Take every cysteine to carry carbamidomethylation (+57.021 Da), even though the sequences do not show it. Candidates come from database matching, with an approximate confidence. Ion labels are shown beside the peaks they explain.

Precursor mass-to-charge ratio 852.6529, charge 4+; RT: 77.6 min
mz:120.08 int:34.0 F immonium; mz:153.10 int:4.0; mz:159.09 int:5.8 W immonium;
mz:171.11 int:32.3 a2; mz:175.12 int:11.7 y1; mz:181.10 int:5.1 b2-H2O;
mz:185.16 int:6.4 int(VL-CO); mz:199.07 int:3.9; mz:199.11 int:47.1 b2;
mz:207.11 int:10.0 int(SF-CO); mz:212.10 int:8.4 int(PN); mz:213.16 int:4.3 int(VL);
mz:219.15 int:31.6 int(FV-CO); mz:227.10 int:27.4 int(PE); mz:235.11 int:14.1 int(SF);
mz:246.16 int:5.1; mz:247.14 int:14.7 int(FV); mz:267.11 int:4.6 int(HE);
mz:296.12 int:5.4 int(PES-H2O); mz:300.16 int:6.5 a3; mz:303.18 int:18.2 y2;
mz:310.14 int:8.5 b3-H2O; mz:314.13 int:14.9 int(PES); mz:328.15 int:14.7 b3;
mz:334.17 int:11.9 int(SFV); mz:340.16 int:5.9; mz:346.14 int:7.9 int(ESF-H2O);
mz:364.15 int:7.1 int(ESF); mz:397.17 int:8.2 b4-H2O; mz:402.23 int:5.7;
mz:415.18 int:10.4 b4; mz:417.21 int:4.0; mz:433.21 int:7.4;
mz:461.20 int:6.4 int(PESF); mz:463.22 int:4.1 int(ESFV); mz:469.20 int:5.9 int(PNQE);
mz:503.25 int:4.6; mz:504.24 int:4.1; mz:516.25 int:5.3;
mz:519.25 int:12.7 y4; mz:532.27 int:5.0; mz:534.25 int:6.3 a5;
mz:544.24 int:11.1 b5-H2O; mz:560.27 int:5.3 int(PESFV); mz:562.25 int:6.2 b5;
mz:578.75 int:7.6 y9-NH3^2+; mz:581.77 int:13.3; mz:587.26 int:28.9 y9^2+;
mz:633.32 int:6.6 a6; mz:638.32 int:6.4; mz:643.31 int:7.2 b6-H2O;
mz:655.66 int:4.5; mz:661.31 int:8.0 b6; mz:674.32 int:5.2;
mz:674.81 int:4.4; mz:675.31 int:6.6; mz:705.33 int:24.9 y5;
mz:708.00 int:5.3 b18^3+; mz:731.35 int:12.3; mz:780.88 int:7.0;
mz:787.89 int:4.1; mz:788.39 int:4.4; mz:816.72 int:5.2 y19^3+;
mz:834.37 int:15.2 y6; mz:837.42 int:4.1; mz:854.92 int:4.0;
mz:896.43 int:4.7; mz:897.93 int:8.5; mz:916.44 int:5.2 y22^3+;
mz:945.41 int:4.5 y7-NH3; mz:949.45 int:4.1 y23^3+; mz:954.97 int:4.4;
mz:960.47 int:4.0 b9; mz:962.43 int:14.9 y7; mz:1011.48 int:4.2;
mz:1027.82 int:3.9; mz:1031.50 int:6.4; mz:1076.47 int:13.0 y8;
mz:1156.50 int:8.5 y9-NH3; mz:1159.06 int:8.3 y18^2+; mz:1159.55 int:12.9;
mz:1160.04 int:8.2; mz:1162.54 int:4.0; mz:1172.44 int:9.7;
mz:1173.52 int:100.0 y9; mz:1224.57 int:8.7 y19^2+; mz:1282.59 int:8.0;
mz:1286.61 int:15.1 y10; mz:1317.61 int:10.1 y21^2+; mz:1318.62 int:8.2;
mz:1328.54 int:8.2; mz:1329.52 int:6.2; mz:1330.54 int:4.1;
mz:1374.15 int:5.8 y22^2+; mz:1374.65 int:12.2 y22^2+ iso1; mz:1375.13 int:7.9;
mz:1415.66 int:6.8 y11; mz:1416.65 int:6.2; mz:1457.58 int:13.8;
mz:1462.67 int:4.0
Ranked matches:
- TPESFVLADMPVRPEWHELPNQEWSEQR	high
Modified residues: none; Molecular formula: C152H223N41O47S; Theoretical neutral mass: 3406.6041 Da; Mass error: -6.3 ppm; Share of listed intensity explained: 74%; Cleavages seen: 18 of 27; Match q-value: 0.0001; Protein: Tyrosine-protein phosphatase non-receptor type 12 (Ptpn12, P35831); Position in protein: 681-708; Protein's organism: Mus musculus; Measured neutral mass: 3406.582 Da; Residues whose order the peaks leave open: T1-P2, A8-D9, P11-H17, S25-E26

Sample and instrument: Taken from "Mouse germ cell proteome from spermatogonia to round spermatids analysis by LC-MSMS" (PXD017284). Species of origin: Mus musculus. Sample conditions: material: male germ cells; fraction: fraction 2. Digestion enzyme: trypsin. The peptide ions were fragmented by HCD; the mass spectrometer was Q Exactive HF.